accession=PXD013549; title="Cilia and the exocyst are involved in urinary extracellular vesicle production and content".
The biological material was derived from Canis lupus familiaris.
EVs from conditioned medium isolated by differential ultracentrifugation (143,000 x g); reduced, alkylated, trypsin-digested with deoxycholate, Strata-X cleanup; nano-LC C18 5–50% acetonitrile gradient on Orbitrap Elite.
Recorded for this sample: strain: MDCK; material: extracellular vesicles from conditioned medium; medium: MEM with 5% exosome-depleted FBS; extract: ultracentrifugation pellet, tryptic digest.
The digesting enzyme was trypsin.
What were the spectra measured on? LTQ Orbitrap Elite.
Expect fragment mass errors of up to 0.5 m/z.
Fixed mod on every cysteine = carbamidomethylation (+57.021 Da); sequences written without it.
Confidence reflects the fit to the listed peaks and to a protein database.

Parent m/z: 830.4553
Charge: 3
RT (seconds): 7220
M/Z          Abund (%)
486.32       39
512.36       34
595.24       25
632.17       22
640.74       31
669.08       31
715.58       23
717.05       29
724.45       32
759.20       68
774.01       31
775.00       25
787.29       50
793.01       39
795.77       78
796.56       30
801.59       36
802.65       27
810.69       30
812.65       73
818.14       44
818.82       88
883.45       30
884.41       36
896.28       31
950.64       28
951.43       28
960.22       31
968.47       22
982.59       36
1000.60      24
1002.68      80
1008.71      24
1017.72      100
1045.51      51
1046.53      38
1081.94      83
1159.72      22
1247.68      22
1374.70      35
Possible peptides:
* (ac)-ATLKDQLIQNLLKEDHTPQNK (90%)
Chemical formula: C108H181N31O36
Calculated mass: 2488.3286 Da
Explained intensity: 49%
Backbone bonds with an ion: 10 of 20
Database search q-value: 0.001
Precursor neutral mass: 2488.344 Da
Stretches of unproven order: I8-K13, E14-D15, H16-T17, P18-K21
Assignments: 486.32 is y4 | 632.17 is b11-18^2+ | 640.74 is y16^3+ or b11^2+ | 669.08 is b17^3+ | 715.58 is y18-18^3+ | 724.45 is y6 | 759.20 is y19^3+ | 793.01 is y20^3+ | 812.65 is b7 | 883.45 is b15^2+ | 896.28 is y15^2+ | 950.64 is y8-18 | 960.22 is y16^2+ | 968.47 is y8 | 1002.68 is b17^2+ | 1008.71 is y17-18^2+ | 1017.72 is y17^2+ | 1081.94 is y18^2+